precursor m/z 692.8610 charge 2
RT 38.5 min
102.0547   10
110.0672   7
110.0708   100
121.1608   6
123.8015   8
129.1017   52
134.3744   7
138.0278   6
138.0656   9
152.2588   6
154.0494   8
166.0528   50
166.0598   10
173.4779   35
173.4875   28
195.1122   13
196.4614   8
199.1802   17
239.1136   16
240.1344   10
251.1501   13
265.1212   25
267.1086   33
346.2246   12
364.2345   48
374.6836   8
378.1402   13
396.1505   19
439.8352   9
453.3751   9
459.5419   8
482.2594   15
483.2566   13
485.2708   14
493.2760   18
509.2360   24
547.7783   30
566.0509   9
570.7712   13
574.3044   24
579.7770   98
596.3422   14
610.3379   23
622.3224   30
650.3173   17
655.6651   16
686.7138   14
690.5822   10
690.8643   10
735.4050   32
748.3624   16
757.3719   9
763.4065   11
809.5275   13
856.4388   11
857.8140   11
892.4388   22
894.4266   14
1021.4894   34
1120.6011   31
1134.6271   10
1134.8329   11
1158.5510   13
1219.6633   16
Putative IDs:
  LLHEELKEQVM(ox) (very strong, 99%)
Chemical formula: C60H101N15O20S
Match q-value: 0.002
Protein: Ubiquitin carboxyl-terminal hydrolase 33 (USP33, Q8TEY7)
Protein positions: 282-292
Neutral mass: 1383.707 Da
Stretches of unproven order: K7-Q9
Matched peaks:
110.07: imm H
579.78: y9^2+
166.05: y1
364.23: b3
1021.49: y8
267.11: int(HE)
735.41: b6
1120.60: b9
622.32: b5
547.78: y9-64^2+
265.12: y2
509.24: int(LHEE)
610.34: b10^2+
892.44: y7
396.15: int(HEE)
493.28: b4
650.32: y5
199.18: a2
1219.66: b10
239.11: int(HE-28)
485.27: int(KEQV)
1158.55: y9
251.15: int(LH)
570.77: y9-18^2+
378.14: int(HEE-18)
346.22: b3-18
763.41: y6
102.05: imm E

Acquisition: The sample is from Homo sapiens. Sample details: run type: fraction series; strain: SK-N-MC expressing HLA-A*02:01; material: cells; health: Ewing sarcoma; treatment: interferon gamma; dose: 100 IU/mL; time: 24 h; extract: HLA class I peptides (bb7.2 immunoprecipitation); fraction: 8. The workflow contained no protease digestion step. Spectra were acquired by HCD fragmentation; the instrument was Orbitrap Fusion.